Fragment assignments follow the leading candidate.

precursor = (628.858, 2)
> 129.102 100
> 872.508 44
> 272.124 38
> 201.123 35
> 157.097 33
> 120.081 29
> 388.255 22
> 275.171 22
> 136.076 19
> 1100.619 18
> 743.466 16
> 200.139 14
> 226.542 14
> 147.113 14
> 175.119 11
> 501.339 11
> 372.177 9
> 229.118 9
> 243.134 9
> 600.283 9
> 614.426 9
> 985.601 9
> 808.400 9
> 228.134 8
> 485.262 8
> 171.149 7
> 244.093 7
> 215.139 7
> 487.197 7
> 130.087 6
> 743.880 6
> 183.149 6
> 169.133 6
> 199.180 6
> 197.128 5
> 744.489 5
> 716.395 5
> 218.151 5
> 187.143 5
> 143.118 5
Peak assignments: 129.102: a2; 130.087: y1-NH3; 147.113: y1; 157.097: b2; 200.139: y2-H2O; 201.123: y2-NH3; 215.139: internal-IE-CO; 218.151: y2; 229.118: internal-DI; 243.134: internal-IE; 272.124: b3; 275.171: y3; 372.177: internal-IEE; 388.255: y4; 485.262: internal-IEEL; 501.339: y5; 614.426: y6; 743.466: y7; 872.508: y8; 985.601: y9; 1100.619: y10
Candidate peptides:
* GVDIEELIIGAK	0.99
Modified residues: none | Matched intensity: 72% | Bond coverage: 10 of 11 | Source protein: Glucose-6-phosphate isomerase (pgi, H9UDI4) | Protein positions: 215-226 | Species: Fervidobacterium pennivorans | Measured neutral mass: 1255.701 Da | Residues the ladder does not order: G1-V2

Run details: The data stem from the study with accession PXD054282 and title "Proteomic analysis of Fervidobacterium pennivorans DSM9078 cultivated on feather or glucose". Sample from Fervidobacterium pennivorans DSM 9078. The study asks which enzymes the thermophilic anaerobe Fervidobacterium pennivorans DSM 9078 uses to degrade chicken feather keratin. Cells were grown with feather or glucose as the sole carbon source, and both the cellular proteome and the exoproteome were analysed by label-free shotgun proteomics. Experimental condition: strain: DSM 9078; genome: CP003260. Proteolysis was carried out with trypsin. Acquired on Orbitrap Exploris 480.